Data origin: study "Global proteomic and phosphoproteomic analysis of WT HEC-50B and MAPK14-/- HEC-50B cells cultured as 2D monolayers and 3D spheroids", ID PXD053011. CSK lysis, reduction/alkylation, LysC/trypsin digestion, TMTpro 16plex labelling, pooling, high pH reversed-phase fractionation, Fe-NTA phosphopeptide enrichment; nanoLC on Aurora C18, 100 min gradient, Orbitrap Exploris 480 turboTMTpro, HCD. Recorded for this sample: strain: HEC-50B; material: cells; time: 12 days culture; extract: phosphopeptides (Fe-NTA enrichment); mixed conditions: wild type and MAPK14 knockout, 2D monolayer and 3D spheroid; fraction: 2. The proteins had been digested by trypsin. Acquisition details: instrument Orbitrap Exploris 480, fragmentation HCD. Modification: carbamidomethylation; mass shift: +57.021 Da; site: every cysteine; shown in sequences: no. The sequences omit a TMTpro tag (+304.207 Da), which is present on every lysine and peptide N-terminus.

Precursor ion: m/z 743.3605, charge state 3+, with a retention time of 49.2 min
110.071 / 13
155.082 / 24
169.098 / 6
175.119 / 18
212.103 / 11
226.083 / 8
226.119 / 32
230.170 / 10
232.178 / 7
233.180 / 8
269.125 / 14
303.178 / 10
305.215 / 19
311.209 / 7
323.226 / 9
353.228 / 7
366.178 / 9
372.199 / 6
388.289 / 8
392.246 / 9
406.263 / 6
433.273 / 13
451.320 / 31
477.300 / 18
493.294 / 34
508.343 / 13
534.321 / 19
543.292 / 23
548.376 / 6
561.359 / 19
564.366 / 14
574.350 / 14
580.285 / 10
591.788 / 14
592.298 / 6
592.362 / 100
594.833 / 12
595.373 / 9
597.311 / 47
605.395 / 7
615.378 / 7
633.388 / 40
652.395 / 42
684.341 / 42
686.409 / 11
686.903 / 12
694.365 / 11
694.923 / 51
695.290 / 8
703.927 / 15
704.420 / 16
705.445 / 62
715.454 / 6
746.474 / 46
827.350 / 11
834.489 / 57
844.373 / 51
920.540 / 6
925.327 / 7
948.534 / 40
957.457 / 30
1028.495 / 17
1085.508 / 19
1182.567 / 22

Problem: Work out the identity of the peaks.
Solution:
m/z 175.119: y1 +R
m/z 303.178: y2 +Q
m/z 695.290: y5 +PQS(ph)
m/z 392.246: b1 +S
m/z 493.294: b2 +T
m/z 592.362: b3 +V
m/z 705.445: b4 +I
m/z 834.489: b5 +E
m/z 948.534: b6 +N
m/z 372.199: y3-H3PO4
m/z 597.311: y5-H3PO4
m/z 684.341: y6-H3PO4
m/z 844.373: y7-H3PO4
m/z 925.327: y7-NH3
m/z 957.457: y8-H3PO4
m/z 1028.495: y9-H3PO4
m/z 1085.508: y10-H3PO4
m/z 1182.567: y11-H3PO4
m/z 591.788: y11-H3PO4²⁺
m/z 574.350: b3-H2O
m/z 564.366: a3
m/z 920.540: a6
m/z 155.082: PG internal
m/z 212.103: NP internal
m/z 226.119: PQ internal
m/z 269.125: NPG internal
m/z 305.215: intact tag

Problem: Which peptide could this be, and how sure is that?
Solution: STVIENPGALCSPQS(ph)QR, 0.99

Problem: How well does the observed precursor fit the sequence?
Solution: The calculated m/z comes out at 743.3616, for an error of -1.4 ppm.

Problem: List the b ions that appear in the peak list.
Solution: b1, b2, b3, b4, b5 and b6.

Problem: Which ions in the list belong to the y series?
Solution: y1, y2 and y5.

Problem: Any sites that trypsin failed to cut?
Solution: Zero.